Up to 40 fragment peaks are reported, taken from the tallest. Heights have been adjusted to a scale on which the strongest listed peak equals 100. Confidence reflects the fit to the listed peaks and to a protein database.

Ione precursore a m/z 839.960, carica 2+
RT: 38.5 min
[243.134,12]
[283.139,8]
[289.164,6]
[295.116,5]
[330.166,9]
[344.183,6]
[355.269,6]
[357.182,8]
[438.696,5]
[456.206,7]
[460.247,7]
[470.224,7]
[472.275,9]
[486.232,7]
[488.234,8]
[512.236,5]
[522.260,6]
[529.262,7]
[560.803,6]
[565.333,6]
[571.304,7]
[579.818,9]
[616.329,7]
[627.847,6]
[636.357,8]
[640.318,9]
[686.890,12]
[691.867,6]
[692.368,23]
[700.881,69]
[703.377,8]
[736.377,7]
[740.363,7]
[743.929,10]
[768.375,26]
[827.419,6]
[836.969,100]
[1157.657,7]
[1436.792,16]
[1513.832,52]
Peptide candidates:
* LESSAKSKINVNEIF, probability 99%
Backbone bonds with an ion: 9 of 14 | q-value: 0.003 | Order not shown by the fragments: L1-E2, S4-A5, K8-V11
Explained peaks:
[243.134,12] (b2)
[283.139,8] (unknown)
[289.164,6] (unknown)
[295.116,5] (unknown)
[330.166,9] (b3)
[344.183,6] (unknown)
[355.269,6] (unknown)
[357.182,8] (NEI internal)
[438.696,5] (unknown)
[456.206,7] (unknown)
[460.247,7] (a5)
[470.224,7] (b5-H2O)
[472.275,9] (unknown)
[486.232,7] (unknown)
[488.234,8] (b5)
[512.236,5] (unknown)
[522.260,6] (y4)
[529.262,7] (unknown)
[560.803,6] (unknown)
[565.333,6] (unknown)
[571.304,7] (unknown)
[579.818,9] (unknown)
[616.329,7] (b6)
[627.847,6] (b12-NH3++)
[636.357,8] (b12++)
[640.318,9] (unknown)
[686.890,12] (unknown)
[691.867,6] (b13-H2O++)
[692.368,23] (b13-NH3++)
[700.881,69] (b13++)
[703.377,8] (b7)
[736.377,7] (unknown)
[740.363,7] (unknown)
[743.929,10] (unknown)
[768.375,26] (unknown)
[827.419,6] (unknown)
[836.969,100] (unknown)
[1157.657,7] (b11)
[1436.792,16] (y13)
[1513.832,52] (b14)

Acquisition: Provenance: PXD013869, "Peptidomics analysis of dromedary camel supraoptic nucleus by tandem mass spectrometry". The origin of the sample is Camelus dromedarius. Seasonal peptidomics of the dromedary camel supraoptic nucleus, part of a study linking hypothalamo-neurohypophyseal system adaptation to summer dehydration. Tissue extracts from summer (n=3) and winter (n=4) animals were pooled by season, fractionated by HPLC, and peptide-containing fractions were characterized by LC-MS/MS for qualitative comparison. Experimental condition: run type: fraction series; material: supraoptic nucleus; setting: summer; extract: aqueous 2,5-dihydroxybenzoic acid extract, C18 HPLC fraction. The peptides were analyzed without enzymatic digestion. Acquisition instrument: impact HD.